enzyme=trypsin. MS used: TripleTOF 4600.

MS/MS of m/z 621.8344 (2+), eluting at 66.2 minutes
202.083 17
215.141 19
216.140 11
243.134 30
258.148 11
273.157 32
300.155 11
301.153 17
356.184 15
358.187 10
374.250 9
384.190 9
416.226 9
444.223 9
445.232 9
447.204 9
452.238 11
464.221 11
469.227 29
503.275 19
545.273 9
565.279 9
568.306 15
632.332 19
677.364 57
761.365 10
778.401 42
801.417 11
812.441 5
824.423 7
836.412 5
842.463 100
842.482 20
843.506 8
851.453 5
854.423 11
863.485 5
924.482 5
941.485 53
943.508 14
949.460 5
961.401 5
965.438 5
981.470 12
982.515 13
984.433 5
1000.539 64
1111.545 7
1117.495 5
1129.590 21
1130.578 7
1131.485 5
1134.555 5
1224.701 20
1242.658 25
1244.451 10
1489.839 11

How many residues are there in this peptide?
Peptide length = 11 residues.

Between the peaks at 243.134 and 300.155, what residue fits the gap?
The spacing of 57.021 matches glycine (G), whose residue mass is 57.021.

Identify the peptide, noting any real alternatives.
IEGTPLEEVQK
Certainty: 0.99

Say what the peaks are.
215.141 a2 | 243.134 b2 | 258.148 y2-NH3 | 300.155 b3 | 469.227 int(PLEE) | 503.275 y4 | 565.279 y10²⁺ | 632.332 y5 | 842.463 y7 | 943.508 y8 | 982.515 y9-H2O | 1000.539 y9 | 1111.545 y10-H2O | 1129.590 y10 | 1242.658 precursor

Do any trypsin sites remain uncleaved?
None.